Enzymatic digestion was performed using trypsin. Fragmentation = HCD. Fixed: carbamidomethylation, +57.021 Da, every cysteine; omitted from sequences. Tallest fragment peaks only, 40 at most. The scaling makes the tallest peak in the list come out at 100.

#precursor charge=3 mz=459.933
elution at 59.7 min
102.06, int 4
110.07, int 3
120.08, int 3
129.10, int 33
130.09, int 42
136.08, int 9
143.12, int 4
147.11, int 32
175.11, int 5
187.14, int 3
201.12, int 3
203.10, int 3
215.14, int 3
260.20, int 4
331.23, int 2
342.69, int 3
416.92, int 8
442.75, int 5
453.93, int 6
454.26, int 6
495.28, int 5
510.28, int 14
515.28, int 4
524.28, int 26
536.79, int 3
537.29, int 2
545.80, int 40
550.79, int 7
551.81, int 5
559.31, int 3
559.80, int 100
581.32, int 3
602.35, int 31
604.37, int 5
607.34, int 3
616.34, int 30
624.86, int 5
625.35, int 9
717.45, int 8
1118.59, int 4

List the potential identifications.
ELRREISYAIK, probability 99%

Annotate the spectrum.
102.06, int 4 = a1+
110.07, int 3 = ?
120.08, int 3 = ?
129.10, int 33 = y1-H2O+
130.09, int 42 = y1-NH3+
136.08, int 9 = imm(Y)
143.12, int 4 = ?
147.11, int 32 = y1+
175.11, int 5 = ?
187.14, int 3 = ?
201.12, int 3 = internal IS
203.10, int 3 = ?
215.14, int 3 = a2+
260.20, int 4 = y2+
331.23, int 2 = y3+
342.69, int 3 = b5++
416.92, int 8 = y10+++
442.75, int 5 = b7++
453.93, int 6 = p-H2O+++
454.26, int 6 = p-NH3+++
495.28, int 5 = ?
510.28, int 14 = ?
515.28, int 4 = b8-H2O++
524.28, int 26 = b8++
536.79, int 3 = ?
537.29, int 2 = ?
545.80, int 40 = ?
550.79, int 7 = b9-H2O++
551.81, int 5 = ?
559.31, int 3 = ?
559.80, int 100 = b9++
581.32, int 3 = y5+
602.35, int 31 = ?
604.37, int 5 = ?
607.34, int 3 = b10-H2O++
616.34, int 30 = b10++
624.86, int 5 = ?
625.35, int 9 = ?
717.45, int 8 = ?
1118.59, int 4 = b9+